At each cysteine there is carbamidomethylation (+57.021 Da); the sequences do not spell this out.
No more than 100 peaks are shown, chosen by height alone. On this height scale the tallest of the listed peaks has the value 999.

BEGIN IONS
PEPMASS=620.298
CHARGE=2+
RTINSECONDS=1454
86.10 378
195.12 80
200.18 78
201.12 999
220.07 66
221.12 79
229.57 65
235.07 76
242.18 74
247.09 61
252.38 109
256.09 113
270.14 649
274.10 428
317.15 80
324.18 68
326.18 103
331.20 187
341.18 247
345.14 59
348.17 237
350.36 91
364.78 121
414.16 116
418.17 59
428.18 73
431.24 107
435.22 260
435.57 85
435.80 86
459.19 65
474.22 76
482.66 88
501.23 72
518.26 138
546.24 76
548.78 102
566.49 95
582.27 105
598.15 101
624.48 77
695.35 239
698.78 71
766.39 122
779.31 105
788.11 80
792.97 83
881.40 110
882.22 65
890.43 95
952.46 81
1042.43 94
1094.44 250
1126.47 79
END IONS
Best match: LSSADAIM[+15.9949]SNSK (prob. 0.99)
Modified residues: oxidation on M8
Calculated monoisotopic mass: 1238.5813 Da
Cleavage: one end was not made by the enzyme
Residues the ladder does not order: L1-S2, S9-K12
Ions assigned: 86.10 imm. L/I; 201.12 b2; 270.14 b3-H2O; 341.18 b4-H2O; 345.14 int. SADA; 348.17 y6++; 435.22 y4; 474.22 b5; 582.27 y5; 695.35 y6; 766.39 y7; 881.40 y8; 952.46 y9

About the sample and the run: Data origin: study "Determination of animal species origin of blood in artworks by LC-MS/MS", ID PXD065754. Sample conditions: extract: tryptic peptide digest. The proteins had been digested by trypsin. The measurements were made on timsTOF HT.